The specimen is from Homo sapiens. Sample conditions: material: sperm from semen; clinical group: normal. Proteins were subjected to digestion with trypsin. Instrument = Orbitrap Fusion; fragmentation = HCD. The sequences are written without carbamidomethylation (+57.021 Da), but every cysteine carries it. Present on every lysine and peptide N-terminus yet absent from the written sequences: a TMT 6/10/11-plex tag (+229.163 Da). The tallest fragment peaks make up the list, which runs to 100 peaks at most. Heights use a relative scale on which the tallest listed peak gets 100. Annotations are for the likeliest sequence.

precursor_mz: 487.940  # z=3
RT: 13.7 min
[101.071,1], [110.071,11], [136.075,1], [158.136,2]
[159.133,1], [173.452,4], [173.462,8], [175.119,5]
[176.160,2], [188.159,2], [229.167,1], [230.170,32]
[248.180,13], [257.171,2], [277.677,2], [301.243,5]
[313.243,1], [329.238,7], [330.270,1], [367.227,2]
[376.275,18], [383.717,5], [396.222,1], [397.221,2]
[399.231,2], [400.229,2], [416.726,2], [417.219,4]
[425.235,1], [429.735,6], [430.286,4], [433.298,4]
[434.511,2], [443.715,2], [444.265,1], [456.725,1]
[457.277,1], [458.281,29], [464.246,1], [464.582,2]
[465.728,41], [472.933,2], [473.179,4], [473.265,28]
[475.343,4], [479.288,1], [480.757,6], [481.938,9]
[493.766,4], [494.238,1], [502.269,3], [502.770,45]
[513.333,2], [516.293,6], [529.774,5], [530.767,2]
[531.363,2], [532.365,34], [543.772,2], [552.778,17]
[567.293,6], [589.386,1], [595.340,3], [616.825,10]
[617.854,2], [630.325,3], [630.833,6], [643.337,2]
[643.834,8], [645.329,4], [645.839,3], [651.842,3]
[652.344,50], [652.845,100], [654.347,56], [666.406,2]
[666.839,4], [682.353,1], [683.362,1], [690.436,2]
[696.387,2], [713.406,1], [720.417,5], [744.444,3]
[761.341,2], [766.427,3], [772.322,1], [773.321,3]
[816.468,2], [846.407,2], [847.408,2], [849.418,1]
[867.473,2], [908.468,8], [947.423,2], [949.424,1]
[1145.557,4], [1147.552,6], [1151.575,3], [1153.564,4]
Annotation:
- 376.28: y1 +K
- 475.34: y2 +V
- 532.37: y3 +G
- 766.43: y5 +PD(+21.98)
- 383.72: y5²⁺
- 867.47: y6 +T
- 502.77: y7²⁺ +H
- 567.29: y8²⁺ +E
- 329.24: b1 +V
- 458.28: b2 +E
- 595.34: b3 +H
- 696.39: b4 +T
- 397.22: b5²⁺ +P
- 465.73: b6²⁺ +D(+21.98)
- 494.24: b7²⁺ +G
- 543.77: b8²⁺ +V
- 652.34: y4-NH3
- 425.24: y6-H2O²⁺
- 493.77: y7-H2O²⁺
- 456.73: b6-H2O²⁺
- 301.24: a1
- 430.29: a2
- 481.94: parent-H2O³⁺
- 473.18: internal HTPD(+21.98)
- 110.07: imm(H)
- 230.17: intact tag
Candidate peptides: {"VEHTPDGVK, carrying a sodium ion in place of a proton (+21.982 Da) at an undetermined site": "90%"}
Source protein: Glycogen phosphorylase, brain form (PYGB, P11216)
Location: 207-215
Taxon: Homo sapiens